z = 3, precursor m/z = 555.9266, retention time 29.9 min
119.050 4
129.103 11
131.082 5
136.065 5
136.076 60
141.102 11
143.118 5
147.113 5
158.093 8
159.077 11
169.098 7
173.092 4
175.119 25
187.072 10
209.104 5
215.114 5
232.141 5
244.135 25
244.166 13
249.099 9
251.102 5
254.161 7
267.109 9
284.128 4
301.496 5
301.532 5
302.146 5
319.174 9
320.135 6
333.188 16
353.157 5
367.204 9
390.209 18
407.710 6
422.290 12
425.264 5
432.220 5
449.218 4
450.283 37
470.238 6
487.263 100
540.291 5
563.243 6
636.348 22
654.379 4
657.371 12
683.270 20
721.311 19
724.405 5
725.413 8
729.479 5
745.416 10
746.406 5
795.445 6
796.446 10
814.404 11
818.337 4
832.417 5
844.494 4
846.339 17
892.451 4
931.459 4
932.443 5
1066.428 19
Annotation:
m/z 175.119: y1 +R
m/z 232.141: y2 +G
m/z 319.174: y3 +S
m/z 390.209: y4 +A
m/z 487.263: y5 +P
m/z 244.135: y5++
m/z 657.371: y7 +GI
m/z 159.077: b2 +GT
m/z 353.157: b3 +H(cam)
m/z 683.270: b7
m/z 846.339: b8 +Y
m/z 1066.428: b10 +YG
m/z 158.093: y1-NH3
m/z 215.114: y2-NH3
m/z 302.146: y3-NH3
m/z 470.238: y5-NH3
m/z 131.082: a2
m/z 141.102: internal PA-CO
m/z 169.098: internal PA
m/z 187.072: internal AD
m/z 136.076: immonium Y
Ranking:
* GTH(cam)SGADYYGIPASGR | 50%
* (cam)-GTHSGADYYGIPASGR | 35%
The site of the modification is ambiguous.

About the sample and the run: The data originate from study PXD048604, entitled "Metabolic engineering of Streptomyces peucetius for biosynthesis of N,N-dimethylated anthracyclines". The sample under study is from Streptomyces peucetius subsp. caesius. The digestion used trypsin. Acquired on Q Exactive HF with HCD.